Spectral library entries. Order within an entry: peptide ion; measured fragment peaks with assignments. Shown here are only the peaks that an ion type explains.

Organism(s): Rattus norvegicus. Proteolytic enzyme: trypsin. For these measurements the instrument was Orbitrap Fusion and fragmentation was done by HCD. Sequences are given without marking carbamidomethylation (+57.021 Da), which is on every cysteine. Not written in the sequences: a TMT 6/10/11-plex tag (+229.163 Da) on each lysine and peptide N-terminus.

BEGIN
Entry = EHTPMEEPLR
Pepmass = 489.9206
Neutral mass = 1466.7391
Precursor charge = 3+
│ m/z │ 相対強度 │ 帰属 │
│ 359.213 │ 100.0 │ b1+ │
│ 230.170 │ 74.6 │ tag ion │
│ 385.256 │ 68.9 │ y3+ │
│ 496.272 │ 67.1 │ b2+ │
│ 774.381 │ 64.6 │ y6+ │
│ 175.119 │ 60.7 │ y1+ │
│ 643.341 │ 58.2 │ y5+ │
│ 871.433 │ 49.4 │ y7+ │
│ 368.229 │ 38.0 │ y3-NH3+ │
│ 248.639 │ 34.7 │ b2++ │
│ 468.277 │ 34.6 │ a2+ │
│ 514.298 │ 32.5 │ y4+ │
│ 331.218 │ 31.1 │ a1+ │
│ 338.685 │ 23.8 │ b4-H2O++ │
│ 201.105 │ 23.1 │ int. PM-CO │
│ 597.320 │ 19.8 │ b3+ │
│ 183.149 │ 16.2 │ int. PL-CO │
│ 299.163 │ 15.0 │ b3++ │
│ 290.159 │ 12.7 │ b3-H2O++ │
│ 569.325 │ 12.6 │ a3+ │
│ 158.092 │ 11.7 │ y1-NH3+ │
│ 625.330 │ 11.5 │ y5-H2O+ │
│ 468.726 │ 11.1 │ b6-H2O++ │
│ 579.310 │ 10.6 │ b3-H2O+ │
│ 229.100 │ 9.7 │ int. PM │
│ 271.176 │ 9.2 │ y2-NH3+ │
│ 358.143 │ 8.8 │ int. PME │
│ 211.144 │ 8.4 │ int. PL │
│ 487.186 │ 7.6 │ int. PMEE │
│ 404.205 │ 7.3 │ b5-H2O++ │
│ 436.221 │ 5.8 │ y7++ │
│ 261.090 │ 5.7 │ int. ME │
END
Est. probability: 99%

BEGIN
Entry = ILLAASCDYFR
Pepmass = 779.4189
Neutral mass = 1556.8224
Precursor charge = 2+
│ m/z │ 相対強度 │ 帰属 │
│ 230.170 │ 100.0 │ tag ion │
│ 485.251 │ 51.4 │ y3+ │
│ 343.254 │ 46.2 │ b1+ │
│ 456.339 │ 39.7 │ b2+ │
│ 175.119 │ 33.3 │ y1+ │
│ 315.259 │ 32.4 │ a1+ │
│ 640.460 │ 28.2 │ b4+ │
│ 1215.582 │ 27.9 │ y10+ │
│ 569.423 │ 27.0 │ b3+ │
│ 1073.586 │ 20.5 │ b8+ │
│ 711.497 │ 20.4 │ b5+ │
│ 120.081 │ 17.7 │ imm F │
│ 136.075 │ 17.3 │ imm Y │
│ 989.414 │ 16.5 │ y8+ │
│ 305.161 │ 16.1 │ y2-NH3+ │
│ 1102.498 │ 15.5 │ y9+ │
│ 283.144 │ 10.0 │ int. YF-CO │
│ 363.097 │ 9.5 │ int. SCD │
│ 322.187 │ 6.8 │ y2+ │
│ 468.224 │ 6.8 │ y3-NH3+ │
│ 158.092 │ 6.8 │ y1-NH3+ │
│ 276.065 │ 6.3 │ int. CD │
│ 918.376 │ 5.8 │ y7+ │
│ 798.530 │ 5.1 │ b6+ │
│ 541.428 │ 5.1 │ a3+ │
│ 847.341 │ 4.8 │ y6+ │
│ 428.344 │ 4.5 │ a2+ │
│ 298.213 │ 4.4 │ int. LLA │
│ 199.180 │ 4.2 │ int. LL-CO │
│ 227.175 │ 4.0 │ int. LL │
│ 434.134 │ 4.0 │ int. ASCD │
│ 311.139 │ 3.8 │ int. YF │
│ 439.128 │ 3.7 │ int. CDY │
│ 248.069 │ 3.2 │ int. SC │
│ 133.043 │ 3.1 │ imm C(cam) │
│ 185.128 │ 3.1 │ int. LA │
│ 230.114 │ 2.8 │ int. AAS │
│ 600.278 │ 2.5 │ y4+ │
END
Est. probability: 99%

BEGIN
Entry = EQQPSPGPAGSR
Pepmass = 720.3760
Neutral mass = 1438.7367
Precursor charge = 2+
│ m/z │ 相対強度 │ 帰属 │
│ 825.421 │ 100.0 │ y9+ │
│ 615.331 │ 75.6 │ b3+ │
│ 487.271 │ 57.3 │ b2+ │
│ 359.213 │ 51.5 │ b1+ │
│ 799.415 │ 41.5 │ b5+ │
│ 230.170 │ 39.1 │ tag ion │
│ 587.335 │ 38.4 │ a3+ │
│ 641.337 │ 37.4 │ y7+ │
│ 953.485 │ 37.2 │ b7+ │
│ 624.310 │ 31.8 │ y7-NH3+ │
│ 1081.538 │ 31.4 │ y11+ │
│ 331.218 │ 27.4 │ a1+ │
│ 711.863 │ 23.6 │ precursor-NH3++ │
│ 175.119 │ 18.0 │ y1+ │
│ 771.420 │ 16.8 │ a5+ │
│ 1064.511 │ 16.1 │ y11-NH3+ │
│ 459.277 │ 15.8 │ a2+ │
│ 936.455 │ 15.7 │ b7-NH3+ │
│ 711.371 │ 13.4 │ precursor-H2O++ │
│ 323.171 │ 11.7 │ int. PGPA │
│ 728.369 │ 11.3 │ y8+ │
│ 808.395 │ 10.7 │ y9-NH3+ │
│ 781.405 │ 8.9 │ b5-H2O+ │
│ 807.411 │ 8.0 │ y9-H2O+ │
│ 712.383 │ 7.9 │ b4+ │
│ 380.193 │ 7.3 │ int. PGPAG │
│ 1063.527 │ 6.9 │ y11-H2O+ │
│ 302.146 │ 6.7 │ y3-NH3+ │
│ 158.092 │ 6.2 │ y1-NH3+ │
│ 935.471 │ 6.1 │ b7-H2O+ │
│ 527.257 │ 6.1 │ y6-NH3+ │
│ 544.284 │ 5.9 │ y6+ │
│ 226.118 │ 5.6 │ int. QP │
│ 1121.579 │ 5.4 │ b9+ │
│ 319.172 │ 5.3 │ y3+ │
│ 467.225 │ 4.9 │ int. PGPAGS │
│ 782.389 │ 4.2 │ b5-NH3+ │
│ 155.081 │ 4.0 │ int. PG │
│ 313.150 │ 3.9 │ int. QPS │
│ 1093.584 │ 3.4 │ a9+ │
│ 339.166 │ 3.4 │ int. PSPG │
END
Est. probability: 99%

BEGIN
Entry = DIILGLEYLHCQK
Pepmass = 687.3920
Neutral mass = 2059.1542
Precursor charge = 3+
│ m/z │ 相対強度 │ 帰属 │
│ 230.170 │ 100.0 │ tag ion │
│ 741.472 │ 63.3 │ b5+ │
│ 664.366 │ 63.0 │ y3+ │
│ 983.597 │ 50.2 │ b7+ │
│ 801.425 │ 40.2 │ y4+ │
│ 136.076 │ 37.8 │ imm Y │
│ 376.276 │ 35.7 │ y1+ │
│ 571.366 │ 31.0 │ b3+ │
│ 401.216 │ 30.8 │ y4++ │
│ 504.335 │ 26.3 │ y2+ │
│ 854.556 │ 24.8 │ b6+ │
│ 684.450 │ 20.7 │ b4+ │
│ 487.309 │ 18.9 │ y2-NH3+ │
│ 1146.661 │ 18.3 │ b8+ │
│ 345.197 │ 16.8 │ b1+ │
END
Est. probability: 99%

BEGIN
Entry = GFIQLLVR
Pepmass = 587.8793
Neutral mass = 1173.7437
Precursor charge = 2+
│ m/z │ 相対強度 │ 帰属 │
│ 675.404 │ 100.0 │ b4+ │
│ 788.488 │ 62.7 │ b5+ │
│ 175.119 │ 50.1 │ y1+ │
│ 547.345 │ 43.4 │ b3+ │
│ 434.261 │ 34.6 │ b2+ │
│ 901.572 │ 24.2 │ b6+ │
│ 230.170 │ 23.7 │ tag ion │
│ 760.493 │ 12.9 │ a5+ │
│ 406.266 │ 10.9 │ a2+ │
│ 287.192 │ 10.5 │ b1+ │
│ 257.161 │ 9.6 │ y2-NH3+ │
│ 628.415 │ 9.5 │ y5+ │
│ 120.081 │ 9.2 │ imm F │
│ 647.409 │ 9.1 │ a4+ │
│ 741.499 │ 8.8 │ y6+ │
│ 158.092 │ 8.4 │ y1-NH3+ │
│ 519.350 │ 8.3 │ a3+ │
│ 355.234 │ 7.7 │ int. IQL │
│ 242.150 │ 7.5 │ int. IQ │
│ 888.567 │ 6.9 │ y7+ │
│ 274.188 │ 6.8 │ y2+ │
│ 370.246 │ 5.4 │ y3-NH3+ │
│ 500.356 │ 5.2 │ y4+ │
│ 387.272 │ 4.8 │ y3+ │
│ 185.165 │ 4.6 │ int. LV-CO │
│ 873.577 │ 4.4 │ a6+ │
│ 389.219 │ 4.3 │ int. FIQ │
│ 259.197 │ 3.4 │ a1+ │
│ 214.155 │ 3.1 │ int. IQ-CO │
│ 611.388 │ 2.8 │ y5-NH3+ │
│ 213.160 │ 2.7 │ int. LV │
│ 771.461 │ 2.6 │ b5-NH3+ │
│ 502.303 │ 2.0 │ int. FIQL │
END
Est. probability: 99%

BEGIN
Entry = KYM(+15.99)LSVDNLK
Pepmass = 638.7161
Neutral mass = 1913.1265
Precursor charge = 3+
│ m/z │ 相対強度 │ 帰属 │
│ 230.170 │ 100.0 │ tag ion │
│ 617.384 │ 60.8 │ precursor-CH4SO+++ │
│ 376.276 │ 44.7 │ y1+ │
│ 603.403 │ 32.3 │ y3+ │
│ 718.430 │ 27.1 │ y4+ │
│ 375.750 │ 21.3 │ b2++ │
│ 294.218 │ 18.1 │ b1++ │
│ 904.529 │ 18.0 │ y6+ │
│ 489.360 │ 12.9 │ y2+ │
│ 817.498 │ 12.3 │ y5+ │
│ 587.428 │ 12.0 │ b1+ │
│ 549.325 │ 8.8 │ b5++ │
│ 449.267 │ 8.2 │ b3++ │
│ 1033.643 │ 7.5 │ b5-CH4SO+ │
│ 1100.650 │ 6.2 │ y8-CH4SO+ │
│ 1247.739 │ 6.1 │ b7-CH4SO+ │
│ 1263.711 │ 6.1 │ y9-CH4SO+ │
│ 833.528 │ 6.0 │ b3-CH4SO+ │
│ 1017.614 │ 6.0 │ y7+ │
│ 722.496 │ 5.9 │ a2+ │
│ 1361.777 │ 5.2 │ b8-CH4SO+ │
│ 505.809 │ 5.2 │ b4++ │
│ 750.492 │ 5.2 │ b2+ │
END
Est. probability: 99%